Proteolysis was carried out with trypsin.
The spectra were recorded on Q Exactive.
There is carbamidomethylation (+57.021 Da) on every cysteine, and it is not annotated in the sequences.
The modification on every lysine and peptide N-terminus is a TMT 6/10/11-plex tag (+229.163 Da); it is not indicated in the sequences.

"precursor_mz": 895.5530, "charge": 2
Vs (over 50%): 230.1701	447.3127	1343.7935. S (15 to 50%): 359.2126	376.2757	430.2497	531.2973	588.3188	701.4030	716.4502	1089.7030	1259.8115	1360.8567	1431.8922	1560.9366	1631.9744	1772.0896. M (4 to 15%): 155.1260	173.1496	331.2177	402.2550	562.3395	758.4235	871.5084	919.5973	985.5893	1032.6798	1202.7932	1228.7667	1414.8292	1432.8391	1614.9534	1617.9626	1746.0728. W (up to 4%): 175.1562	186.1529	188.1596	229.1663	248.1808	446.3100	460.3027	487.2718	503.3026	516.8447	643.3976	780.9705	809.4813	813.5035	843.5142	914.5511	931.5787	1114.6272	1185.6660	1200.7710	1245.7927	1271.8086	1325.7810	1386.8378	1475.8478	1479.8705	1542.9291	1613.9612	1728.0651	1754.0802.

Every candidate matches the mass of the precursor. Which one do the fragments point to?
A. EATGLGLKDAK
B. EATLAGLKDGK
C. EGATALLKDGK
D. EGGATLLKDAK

EATGLGLKDAK, choice A. The matched b and y ions number 22 for A, 9 for B, 8 for C and 14 for D.

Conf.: very high
Peak labels:
  230.1701 whole tag
  331.2177 a1
  359.2126 b1
  376.2757 y1
  402.2550 a2
  430.2497 b2
  447.3127 y2
  503.3026 a3
  516.8447 y5++
  531.2973 b3
  562.3395 y3
  588.3188 b4
  643.3976 GLKD internal
  701.4030 b5
  716.4502 y10++
  758.4235 b6
  843.5142 a7
  871.5084 b7
  919.5973 y4
  1032.6798 y5
  1089.7030 y6
  1200.7710 a8
  1202.7932 y7
  1228.7667 b8
  1259.8115 y8
  1325.7810 b9-H2O
  1343.7935 b9
  1360.8567 y9
  1386.8378 a10
  1414.8292 b10
  1431.8922 y10